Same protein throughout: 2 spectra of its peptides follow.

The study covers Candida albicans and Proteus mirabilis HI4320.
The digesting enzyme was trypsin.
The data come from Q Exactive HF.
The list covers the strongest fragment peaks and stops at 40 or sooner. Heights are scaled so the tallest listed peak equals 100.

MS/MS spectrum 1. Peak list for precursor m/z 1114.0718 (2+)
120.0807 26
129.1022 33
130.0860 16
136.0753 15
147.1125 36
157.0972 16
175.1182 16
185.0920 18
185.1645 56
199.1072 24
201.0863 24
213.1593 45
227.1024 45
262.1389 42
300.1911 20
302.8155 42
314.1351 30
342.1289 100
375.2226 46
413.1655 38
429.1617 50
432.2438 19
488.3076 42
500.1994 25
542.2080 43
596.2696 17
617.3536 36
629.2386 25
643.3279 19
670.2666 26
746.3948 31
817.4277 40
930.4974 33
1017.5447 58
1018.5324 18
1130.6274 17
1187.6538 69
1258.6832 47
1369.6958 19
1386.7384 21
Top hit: LVSPEDAEQAGISLAEELLDK
P(correct): 99%
Fragment assignments:
internal-PED	342.1289
y11	1187.6538
y9	1017.5447
a2	185.1645
internal-SPED	429.1617
y12	1258.6832
y3	375.2226
internal-PE	227.1024
b2	213.1593
internal-PEDAE	542.2080
y4	488.3076
y2	262.1389
y7	817.4277
internal-PEDA	413.1655
y1	147.1125
y5	617.3536
y1-H2O	129.1022
y6	746.3948
internal-SPE	314.1351
internal-PEDAEQ	670.2666
internal-PE-CO	199.1072
internal-AE	201.0863
y13	1386.7384
b3	300.1911
internal-SP	185.0920
y10	1130.6274
y1-NH3	130.0860
internal-SP-CO	157.0972

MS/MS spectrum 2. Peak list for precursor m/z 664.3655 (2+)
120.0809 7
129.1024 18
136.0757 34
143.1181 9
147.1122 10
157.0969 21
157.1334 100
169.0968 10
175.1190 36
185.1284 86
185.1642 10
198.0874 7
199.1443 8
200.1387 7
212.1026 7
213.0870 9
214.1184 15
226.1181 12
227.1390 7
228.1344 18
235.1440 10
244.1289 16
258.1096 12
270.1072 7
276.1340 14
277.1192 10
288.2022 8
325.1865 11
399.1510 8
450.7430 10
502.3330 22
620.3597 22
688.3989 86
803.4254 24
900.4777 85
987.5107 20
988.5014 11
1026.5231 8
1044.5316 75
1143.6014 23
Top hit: ALVGSPDGETILR
P(correct): 99%
Fragment assignments:
a2	157.1334
b2	185.1284
y6	688.3989
y8	900.4777
y10	1044.5316
y1	175.1190
y7	803.4254
y11	1143.6014
y4	502.3330
internal-VG	157.0969
y9	987.5107
internal-VG-CO	129.1024
internal-VGS	244.1289
internal-VGS-H2O	226.1181
y8(2+)	450.7430
internal-PD	213.0870
internal-PDGE	399.1510
y10-H2O	1026.5231
y2	288.2022
internal-PDG	270.1072

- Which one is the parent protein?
  Porphobilinogen deaminase (hemC, B4F1X3, Proteus mirabilis).

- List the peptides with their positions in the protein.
  ALVGSPDGETILR (261-273), LVSPEDAEQAGISLAEELLDK (277-297).

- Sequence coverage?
  34 of 313 residues, which is 11%.